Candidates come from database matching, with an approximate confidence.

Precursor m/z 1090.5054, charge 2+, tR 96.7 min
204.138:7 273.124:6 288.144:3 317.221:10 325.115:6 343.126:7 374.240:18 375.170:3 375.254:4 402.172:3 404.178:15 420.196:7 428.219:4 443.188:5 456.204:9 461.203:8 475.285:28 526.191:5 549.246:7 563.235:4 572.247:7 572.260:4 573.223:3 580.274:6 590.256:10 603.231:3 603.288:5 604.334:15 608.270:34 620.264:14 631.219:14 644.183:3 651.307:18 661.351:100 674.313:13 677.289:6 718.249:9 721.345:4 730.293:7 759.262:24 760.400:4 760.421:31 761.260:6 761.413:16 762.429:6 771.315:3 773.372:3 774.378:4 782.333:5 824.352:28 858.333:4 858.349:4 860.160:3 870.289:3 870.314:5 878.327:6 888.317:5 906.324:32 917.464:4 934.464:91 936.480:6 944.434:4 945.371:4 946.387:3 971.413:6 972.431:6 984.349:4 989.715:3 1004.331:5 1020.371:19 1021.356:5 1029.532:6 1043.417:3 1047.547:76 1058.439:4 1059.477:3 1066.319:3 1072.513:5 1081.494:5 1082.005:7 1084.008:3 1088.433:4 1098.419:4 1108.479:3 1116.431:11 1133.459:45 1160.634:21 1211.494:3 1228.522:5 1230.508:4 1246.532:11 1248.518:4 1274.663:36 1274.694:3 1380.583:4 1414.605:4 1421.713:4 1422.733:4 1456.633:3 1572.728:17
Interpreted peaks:
204.14 → y2 +GK
317.22 → y3 +I
374.24 → y4 +G
475.29 → y5 +T
604.33 → y6 +E
661.35 → y7 +G
760.42 → y8 +V
934.46 → y9 +C(pam)
1047.55 → y10 +L
1160.63 → y11 +I
1274.66 → y12 +N
1572.73 → y14 +C(triox)F
404.18 → b4
461.20 → b5 +G
608.27 → b6 +F
759.26 → b7 +C(triox)
906.32 → b8 +F
1020.37 → b9 +N
1133.46 → b10 +I
1246.53 → b11 +L
1029.53 → y10-H2O
944.43 → y17-NH3++
443.19 → b5-H2O
590.26 → b6-H2O
888.32 → b8-H2O
1116.43 → b10-NH3
1228.52 → b11-H2O
580.27 → a6
1081.49 → p-H2O++
1082.01 → p-NH3++
Proposed peptide: STSQGFC(triox)FNILC(pam)VGETGIGK (probable)
Theoretical neutral mass: 2178.9926 Da | Error: +1.7 ppm | Bonds covered: 15 of 19 | From protein: Septin-11 (SEPTIN11, Q9NVA2) | Location: 35-54 | Order not fixed by the main ion series: S1-Q4, G19-K20

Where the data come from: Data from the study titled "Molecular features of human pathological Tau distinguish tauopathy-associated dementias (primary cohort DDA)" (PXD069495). Source species: Homo sapiens. Sample conditions: material: cerebral cortex; clinical group: chronic traumatic encephalopathy; extract: sarkosyl-insoluble fraction. Enzyme used for proteolysis: trypsin. Instrument: timsTOF Pro.